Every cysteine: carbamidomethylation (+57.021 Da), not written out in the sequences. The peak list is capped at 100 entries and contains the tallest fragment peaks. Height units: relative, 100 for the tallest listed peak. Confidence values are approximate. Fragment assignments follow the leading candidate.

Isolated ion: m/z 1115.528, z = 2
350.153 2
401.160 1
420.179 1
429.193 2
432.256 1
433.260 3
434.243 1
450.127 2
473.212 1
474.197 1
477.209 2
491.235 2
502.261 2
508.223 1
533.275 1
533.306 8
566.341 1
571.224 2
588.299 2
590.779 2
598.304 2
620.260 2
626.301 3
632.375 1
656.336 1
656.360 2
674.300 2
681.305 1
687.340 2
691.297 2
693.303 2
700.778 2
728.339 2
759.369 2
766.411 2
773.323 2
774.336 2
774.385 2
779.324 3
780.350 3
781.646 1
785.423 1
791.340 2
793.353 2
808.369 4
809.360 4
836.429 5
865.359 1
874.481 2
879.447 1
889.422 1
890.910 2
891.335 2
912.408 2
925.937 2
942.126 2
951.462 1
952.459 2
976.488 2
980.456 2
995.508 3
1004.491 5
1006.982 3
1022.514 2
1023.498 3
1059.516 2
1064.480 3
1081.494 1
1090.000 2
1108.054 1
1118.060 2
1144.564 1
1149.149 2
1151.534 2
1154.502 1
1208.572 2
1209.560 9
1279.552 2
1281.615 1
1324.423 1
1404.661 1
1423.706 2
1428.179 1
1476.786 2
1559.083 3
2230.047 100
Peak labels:
y(4)+ 432.256
y(5)+ 533.306
y(6)+ 632.375
y(8)+ 836.429
y(9)+ 951.462
y(11)+ 1151.534
b(5)+ 491.235
b(8)+ 808.369
b(10)+ 1022.514
b(12)+ 1208.572
y(12)-CH4SO+ 1144.564
y(14)-H2O+ 1404.661
b(5)-H2O+ 473.212
b(5)-NH3+ 474.197
b(7)-H2O+ 691.297
b(8)-NH3+ 791.340
b(10)-H2O+ 1004.491
prec+ 2230.047
Proposed sequence: NSFAASMVTLGEADGM[+15.9949]VTGVTR
Chance of being right: 90%
Calculated monoisotopic mass: 2229.0406 Da
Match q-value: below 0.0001
From protein: NADP-dependent malic enzyme (CCNA_03663, A0A0H3CFK2)
Location: 545-566
Protein's organism: Caulobacter vibrioides
Precursor neutral mass: 2229.041 Da
Residues whose order the peaks leave open: N1-A5, S6-V8, T9-L10, G15-M16, G19-R22

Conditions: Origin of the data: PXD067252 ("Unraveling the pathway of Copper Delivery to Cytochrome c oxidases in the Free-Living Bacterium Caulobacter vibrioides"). Sampled organism(s): Caulobacter vibrioides NA1000. Sample details: strain: NA1000; material: whole cells. Digestion was done with trypsin. The peptides were measured on timsTOF Pro.